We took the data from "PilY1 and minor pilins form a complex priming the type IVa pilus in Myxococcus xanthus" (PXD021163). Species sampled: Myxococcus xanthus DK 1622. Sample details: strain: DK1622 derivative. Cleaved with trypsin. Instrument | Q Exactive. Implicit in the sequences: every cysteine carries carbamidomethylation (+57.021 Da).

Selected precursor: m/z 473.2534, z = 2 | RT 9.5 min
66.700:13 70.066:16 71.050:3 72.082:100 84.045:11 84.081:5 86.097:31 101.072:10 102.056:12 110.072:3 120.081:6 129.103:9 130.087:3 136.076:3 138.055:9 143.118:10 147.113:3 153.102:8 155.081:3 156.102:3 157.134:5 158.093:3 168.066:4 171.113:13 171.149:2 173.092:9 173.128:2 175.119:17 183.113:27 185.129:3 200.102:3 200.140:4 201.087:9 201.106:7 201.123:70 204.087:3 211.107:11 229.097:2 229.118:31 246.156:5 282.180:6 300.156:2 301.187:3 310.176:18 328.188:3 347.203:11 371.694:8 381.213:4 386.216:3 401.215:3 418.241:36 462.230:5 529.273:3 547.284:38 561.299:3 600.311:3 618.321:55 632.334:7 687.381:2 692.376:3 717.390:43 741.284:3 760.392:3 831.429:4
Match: EVVAEATAR [0.99]
Mods: none | Molecular formula: C39H68N12O15 | Calculated mass: 944.4927 Da | Error: -0.5 ppm | Bond coverage: 7 of 8 | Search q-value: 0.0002 | Source protein: Tetratricopeptide repeat protein (MXAN_4208, Q1D4P0) | Protein positions: 217-225 | Measured neutral mass: 944.492 Da | Residues the ladder does not order: E1-V2
Matched peaks: 72.082 -> immonium V, 84.045 -> immonium E-H2O, 102.056 -> a1, 143.118 -> VA-CO internal, 155.081 -> AT-H2O internal, 158.093 -> y1-NH3, 171.113 -> VA internal, 173.092 -> AT internal, 175.119 -> y1, 201.087 -> AE internal, 201.123 -> a2, 211.107 -> b2-H2O, 229.118 -> b2, 246.156 -> y2, 300.156 -> VAE internal, 310.176 -> b3-H2O, 328.188 -> b3, 347.203 -> y3, 381.213 -> b4-H2O, 401.215 -> y4-NH3, 418.241 -> y4, 529.273 -> y5-H2O, 547.284 -> y5, 600.311 -> y6-H2O, 618.321 -> y6, 717.390 -> y7